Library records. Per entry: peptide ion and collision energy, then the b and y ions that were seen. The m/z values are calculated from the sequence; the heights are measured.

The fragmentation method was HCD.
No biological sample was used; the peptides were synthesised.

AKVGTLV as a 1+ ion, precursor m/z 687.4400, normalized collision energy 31
(200.139 949) "b2"
(231.170 270) "y2"
(299.208 999) "b3"
(356.229 270) "b4"
(389.239 110) "y4"
(457.277 440) "b5"
(488.308 470) "y5"
(570.361 869) "b6"
(616.403 250) "y6"

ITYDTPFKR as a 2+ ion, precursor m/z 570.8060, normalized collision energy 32
(175.119 240) "y1"
(215.139 310) "b2"
(303.214 30) "y2"
(324.695 110) "y5²⁺"
(450.282 30) "y3"
(463.740 330) "y7²⁺"
(493.229 40) "b4"
(514.264 430) "y8²⁺"
(547.335 470) "y4"
(648.383 659) "y5"
(763.410 619) "y6"
(926.473 999) "y7"
(1027.521 509) "y8"

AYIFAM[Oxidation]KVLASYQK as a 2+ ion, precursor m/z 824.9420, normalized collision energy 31
(147.113 270) "y1"
(235.108 999) "b2"
(275.171 250) "y2"
(348.192 599) "b3"
(438.235 180) "y3"
(495.260 150) "b4"
(525.267 360) "y4"
(542.297 90) "y9²⁺"
(566.297 100) "b5"
(577.816 110) "y10²⁺"
(596.304 400) "y5"
(651.350 390) "y11²⁺"
(707.892 310) "y12²⁺"
(709.388 340) "y6"
(713.333 40) "b6"
(789.423 70) "y13²⁺"
(808.456 270) "y7"
(936.551 260) "y8"
(940.496 150) "b8"
(1053.580 120) "b9"
(1083.587 200) "y9"
(1124.617 70) "b10"
(1154.624 250) "y10"
(1301.692 260) "y11"
(1374.713 30) "b12"
(1414.776 40) "y12"

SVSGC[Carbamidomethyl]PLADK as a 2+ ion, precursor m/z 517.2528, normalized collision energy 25
(147.113 10) "y1"
(187.108 370) "b2"
(262.140 20) "y2"
(274.140 50) "b3"
(333.177 20) "y3"
(352.176 20) "y6²⁺"
(424.203 110) "y8²⁺"
(473.737 20) "y9²⁺"
(543.314 140) "y5"
(703.344 40) "y6"
(760.366 110) "y7"
(847.398 999) "y8"

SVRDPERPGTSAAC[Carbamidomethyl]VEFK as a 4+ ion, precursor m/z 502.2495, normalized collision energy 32
(147.113 160) "y1"
(187.108 20) "b2"
(229.622 10) "b4²⁺"
(261.650 20) "y4²⁺"
(294.181 350) "y2"
(341.665 120) "y5²⁺"
(342.669 20) "b6²⁺"
(377.184 50) "y6²⁺"
(420.720 40) "b7²⁺"
(423.224 200) "y3"
(458.236 240) "b4"
(497.757 30) "b9²⁺"
(522.292 380) "y4"
(548.281 110) "b10²⁺"
(555.289 10) "b5"
(591.797 579) "b11²⁺"
(607.297 20) "y16³⁺"
(627.315 999) "b12²⁺"
(640.320 20) "y17³⁺"
(662.834 609) "b13²⁺"
(682.323 519) "y5"
(684.331 60) "b6"
(726.351 20) "y13²⁺"
(742.849 130) "b14²⁺"
(753.360 250) "y6"
(774.877 10) "y14²⁺"
(792.383 20) "b15²⁺"
(824.397 40) "y7"
(840.432 20) "b7"
(856.905 20) "b16²⁺"

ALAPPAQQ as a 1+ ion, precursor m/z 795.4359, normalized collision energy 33
(147.076 10) "y1"
(185.128 30) "b2"
(256.166 20) "b3"
(275.135 30) "y2"
(346.172 10) "y3"
(443.225 140) "y4"
(521.308 10) "b6"
(540.278 999) "y5"
(611.315 40) "y6"
(649.367 30) "b7"

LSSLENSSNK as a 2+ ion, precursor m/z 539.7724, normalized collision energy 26
(147.113 70) "y1"
(201.123 559) "b2"
(261.156 30) "y2"
(288.155 60) "b3"
(348.188 40) "y3"
(396.198 20) "y7²⁺"
(401.239 20) "b4"
(435.220 80) "y4"
(439.714 100) "y8²⁺"
(483.230 40) "y9²⁺"
(530.282 110) "b5"
(549.263 240) "y5"
(678.305 509) "y6"
(791.389 230) "y7"
(818.389 20) "b8"
(878.421 999) "y8"
(932.432 20) "b9"
(965.453 559) "y9"

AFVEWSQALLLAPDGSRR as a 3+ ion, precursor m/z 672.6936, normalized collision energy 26
(175.119 20) "y1"
(219.113 420) "b2"
(318.181 130) "b3"
(379.699 20) "y7²⁺"
(447.224 90) "b4"
(475.274 40) "y4"
(492.783 20) "y9²⁺"
(549.325 40) "y10²⁺"
(584.844 70) "y11²⁺"
(633.303 20) "b5"
(648.873 100) "y12²⁺"
(692.389 579) "y13²⁺"
(785.428 869) "y14²⁺"
(849.950 999) "y15²⁺"
(899.484 699) "y16²⁺"
(973.018 20) "y17²⁺"

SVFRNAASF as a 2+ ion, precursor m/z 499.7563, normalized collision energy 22
(166.086 629) "y1"
(187.108 180) "b2"
(253.118 779) "y2"
(324.155 30) "y3"
(338.182 40) "b6²⁺"
(373.701 60) "b7²⁺"
(406.706 30) "y7²⁺"
(417.217 180) "b8²⁺"
(490.277 30) "b4"
(665.337 40) "y6"
(675.357 150) "b6"
(746.394 999) "b7"
(812.405 549) "y7"
(833.426 669) "b8"

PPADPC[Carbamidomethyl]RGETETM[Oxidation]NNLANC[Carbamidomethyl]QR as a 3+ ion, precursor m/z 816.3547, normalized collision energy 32
(175.119 149) "y1"
(195.113 128) "b2"
(266.150 85) "b3"
(303.178 64) "y2"
(381.177 999) "b4"
(397.684 42) "b7²⁺"
(463.208 149) "y3"
(490.716 42) "b9²⁺"
(541.240 42) "b10²⁺"
(577.251 361) "y4"
(605.761 128) "b11²⁺"
(648.288 850) "y5"
(656.285 106) "b12²⁺"
(729.803 64) "b13²⁺"
(761.372 383) "y6"
(786.825 42) "b14²⁺"
(843.846 128) "b15²⁺"
(875.415 255) "y7"
(900.388 42) "b16²⁺"
(905.402 21) "y15²⁺"
(980.425 85) "b9"
(985.417 85) "y16²⁺"
(989.458 361) "y8"
(992.928 106) "b18²⁺"
(1033.944 957) "y17²⁺"
(1091.457 85) "y18²⁺"
(1126.976 128) "y19²⁺"
(1136.494 64) "y9"
(1175.502 446) "y20²⁺"
(1237.541 42) "y10"

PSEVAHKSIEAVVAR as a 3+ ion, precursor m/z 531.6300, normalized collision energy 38
(175.119 270) "y1"
(185.092 170) "b2"
(246.156 80) "y2"
(314.135 130) "b3"
(345.224 140) "y3"
(375.201 50) "b7²⁺"
(413.203 50) "b4"
(418.717 40) "b8²⁺"
(444.293 140) "y4"
(484.240 50) "b5"
(486.795 40) "y9²⁺"
(515.330 370) "y5"
(555.325 160) "y10²⁺"
(590.844 80) "y11²⁺"
(621.299 60) "b6"
(640.378 40) "y12²⁺"
(644.373 410) "y6"
(704.899 30) "y13²⁺"
(748.415 170) "y14²⁺"
(757.457 290) "y7"
(844.489 999) "y8"
(972.584 500) "y9"
(1109.643 110) "y10"
(1180.680 80) "y11"

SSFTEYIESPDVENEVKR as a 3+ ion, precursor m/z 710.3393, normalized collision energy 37
(175.071 210) "b2"
(175.119 410) "y1"
(303.214 140) "y2"
(322.140 60) "b3"
(323.188 20) "y5²⁺"
(387.709 20) "y6²⁺"
(402.282 220) "y3"
(423.187 110) "b4"
(437.243 120) "y7²⁺"
(494.757 60) "y8²⁺"
(531.325 120) "y4"
(543.283 769) "y9²⁺"
(552.230 30) "b5"
(586.799 300) "y10²⁺"
(645.368 470) "y5"
(651.320 80) "y11²⁺"
(707.862 60) "y12²⁺"
(715.293 20) "b6"
(774.410 539) "y6"
(789.394 20) "y13²⁺"
(873.479 569) "y7"
(988.506 330) "y8"
(1085.559 999) "y9"
(1172.591 579) "y10"
(1301.633 480) "y11"
(1414.717 100) "y12"
(1577.781 20) "y13"